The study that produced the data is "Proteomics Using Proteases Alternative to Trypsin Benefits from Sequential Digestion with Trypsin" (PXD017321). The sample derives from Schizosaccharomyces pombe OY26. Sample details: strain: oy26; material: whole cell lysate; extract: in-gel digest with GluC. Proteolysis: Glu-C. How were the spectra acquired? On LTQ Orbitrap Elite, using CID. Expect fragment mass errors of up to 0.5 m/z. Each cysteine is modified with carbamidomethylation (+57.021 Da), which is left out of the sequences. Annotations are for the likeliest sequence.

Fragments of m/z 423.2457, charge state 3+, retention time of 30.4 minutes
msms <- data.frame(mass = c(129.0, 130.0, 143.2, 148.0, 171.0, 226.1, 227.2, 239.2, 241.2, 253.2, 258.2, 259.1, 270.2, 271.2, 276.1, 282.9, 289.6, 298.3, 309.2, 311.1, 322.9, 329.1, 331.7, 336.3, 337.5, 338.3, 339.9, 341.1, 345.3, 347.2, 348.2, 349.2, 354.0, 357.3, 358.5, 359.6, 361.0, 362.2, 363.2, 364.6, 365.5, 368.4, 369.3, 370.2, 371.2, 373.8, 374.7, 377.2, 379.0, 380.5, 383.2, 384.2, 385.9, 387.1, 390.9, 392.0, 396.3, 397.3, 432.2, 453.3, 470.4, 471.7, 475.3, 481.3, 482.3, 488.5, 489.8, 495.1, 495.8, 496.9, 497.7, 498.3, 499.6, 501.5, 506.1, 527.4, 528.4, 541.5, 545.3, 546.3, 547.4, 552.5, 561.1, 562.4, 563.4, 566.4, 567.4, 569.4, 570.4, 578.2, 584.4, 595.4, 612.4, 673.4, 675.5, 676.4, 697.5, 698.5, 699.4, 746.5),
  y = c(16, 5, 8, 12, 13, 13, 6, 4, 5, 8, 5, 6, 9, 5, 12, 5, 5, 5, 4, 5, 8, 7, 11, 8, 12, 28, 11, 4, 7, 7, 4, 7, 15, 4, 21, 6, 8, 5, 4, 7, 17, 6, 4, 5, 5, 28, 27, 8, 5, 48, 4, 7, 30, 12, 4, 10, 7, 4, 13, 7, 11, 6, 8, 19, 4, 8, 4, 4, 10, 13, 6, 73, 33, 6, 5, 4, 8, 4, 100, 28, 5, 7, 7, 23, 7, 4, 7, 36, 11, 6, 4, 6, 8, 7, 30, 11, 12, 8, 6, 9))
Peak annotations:
mz,ion
148.0,y1
276.1,y2
432.2,y3
545.3,y4
673.4,y5
337.5,y5^2
385.9,y6^2
499.6,y8^2
270.2,b2
384.2,b3
498.3,b4
595.4,b5
496.9,b8^2
528.4,y4-NH3
481.3,b4-NH3
482.3,b4-NH3 iso1
546.3,y4 iso1
Candidate peptides:
1. LRNNPKLRQE - firm
Formula: C53H94N20O16; Calculated monoisotopic mass: 1266.7157 Da; Precursor error: -0.3 ppm; Share of listed intensity explained: 34%; Backbone bonds with an ion: 8 of 9; From protein: Cytosine-containing mismatch-binding protein 1 (cmb1, Q10241); Observed mass: 1266.715 Da; Order taken from the database: L1-R2